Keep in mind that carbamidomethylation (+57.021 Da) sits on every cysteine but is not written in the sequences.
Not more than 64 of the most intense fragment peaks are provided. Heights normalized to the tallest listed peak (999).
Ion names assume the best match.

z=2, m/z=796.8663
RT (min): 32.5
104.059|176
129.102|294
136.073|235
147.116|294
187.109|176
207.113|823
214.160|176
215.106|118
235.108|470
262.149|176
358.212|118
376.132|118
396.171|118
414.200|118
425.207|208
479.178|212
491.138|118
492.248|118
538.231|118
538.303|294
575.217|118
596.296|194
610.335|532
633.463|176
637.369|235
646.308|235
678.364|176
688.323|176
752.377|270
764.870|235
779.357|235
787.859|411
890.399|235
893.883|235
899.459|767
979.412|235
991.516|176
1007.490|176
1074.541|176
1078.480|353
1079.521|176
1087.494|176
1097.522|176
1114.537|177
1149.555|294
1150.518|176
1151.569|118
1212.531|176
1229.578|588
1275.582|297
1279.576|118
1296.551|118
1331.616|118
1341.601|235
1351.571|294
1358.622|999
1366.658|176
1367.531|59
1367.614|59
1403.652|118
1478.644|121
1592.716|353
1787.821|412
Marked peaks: 262.149 is y2 +SR, 425.207 is y3 +Y, 538.303 is y4 +I, 637.369 is y5 +V, 899.459 is y7 +FD, 1114.537 is y9 +NT, 1229.578 is y10 +D, 1358.622 is y11 +E, 235.108 is b2 +AY, 479.178 is b4 +ED, 492.248 is y8-NH3(2+), 1097.522 is y9-NH3, 1212.531 is y10-NH3, 1341.601 is y11-NH3, 575.217 is b5-H2O, 1150.518 is b10-H2O, 207.113 is a2, 787.859 is prec-H2O(2+), 1592.716 is prec, 136.073 is imm(Y)
Candidate peptides:
* AYEDNTFDVIYSR (confidence 99%)
Modified residues: none
Molecular formula: C71H101N17O25
Error: +1.6 ppm
Matched intensity: 45%
Backbone bonds with an ion: 8 of 12
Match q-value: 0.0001
Protein match: phosphoethanolamine N-methyltransferase (CEY00_Acc21809, A0A2R6P325)
Taxon: Actinidia chinensis
Measured neutral mass: 1591.718 Da
Stretches of unproven order: A1-Y2, N5-T6, F7-D8, S12-R13

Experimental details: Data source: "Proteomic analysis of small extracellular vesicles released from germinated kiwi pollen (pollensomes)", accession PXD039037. Material from Actinidia chinensis was analysed. Conditions of this sample: material: extracellular vesicles from pollen; treatment: germinated pollen; medium: germination medium (10% sucrose, boric acid, calcium nitrate). Proteolytic enzyme: trypsin. MS used: TripleTOF 6600.